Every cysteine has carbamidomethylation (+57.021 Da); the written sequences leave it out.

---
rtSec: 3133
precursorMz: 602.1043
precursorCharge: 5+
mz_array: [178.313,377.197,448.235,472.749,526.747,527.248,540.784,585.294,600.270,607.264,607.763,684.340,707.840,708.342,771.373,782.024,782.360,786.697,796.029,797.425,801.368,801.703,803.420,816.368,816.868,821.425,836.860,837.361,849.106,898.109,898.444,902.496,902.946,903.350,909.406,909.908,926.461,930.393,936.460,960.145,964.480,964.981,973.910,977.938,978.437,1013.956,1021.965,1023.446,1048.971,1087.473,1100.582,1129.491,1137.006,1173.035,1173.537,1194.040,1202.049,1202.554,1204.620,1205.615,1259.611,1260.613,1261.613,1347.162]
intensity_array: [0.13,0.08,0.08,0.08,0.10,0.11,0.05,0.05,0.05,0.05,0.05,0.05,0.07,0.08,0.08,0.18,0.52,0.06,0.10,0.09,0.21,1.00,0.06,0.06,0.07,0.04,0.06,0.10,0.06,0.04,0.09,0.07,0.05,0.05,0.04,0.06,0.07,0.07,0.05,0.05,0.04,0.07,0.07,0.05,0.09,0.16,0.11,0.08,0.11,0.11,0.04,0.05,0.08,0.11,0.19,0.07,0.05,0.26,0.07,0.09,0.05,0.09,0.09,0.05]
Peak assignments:
600.270 → z5
707.840 → z13++
964.480 → z18++
898.109 → z24+++
540.784 → c9++
684.340 → c12++
797.425 → c14++
1204.620 → c22++
803.420 → c22+++
849.106 → c23+++
926.461 → y9-H2O
708.342 → z13++ isotope
898.444 → z24+++ isotope
964.981 → z18++ isotope
Interpretation: ALNDHHVYLEGTLLKPNM[Oxidation]VTAGHACTK
Est. probability: 0.60

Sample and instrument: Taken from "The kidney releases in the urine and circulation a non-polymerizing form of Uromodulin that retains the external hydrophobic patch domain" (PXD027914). Sample from Homo sapiens. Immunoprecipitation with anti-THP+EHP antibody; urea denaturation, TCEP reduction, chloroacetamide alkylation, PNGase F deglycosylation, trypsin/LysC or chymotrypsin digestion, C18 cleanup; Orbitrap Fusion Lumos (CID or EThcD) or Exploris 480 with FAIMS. Proteins were digested with trypsin. Fragment ions were generated by EThcD.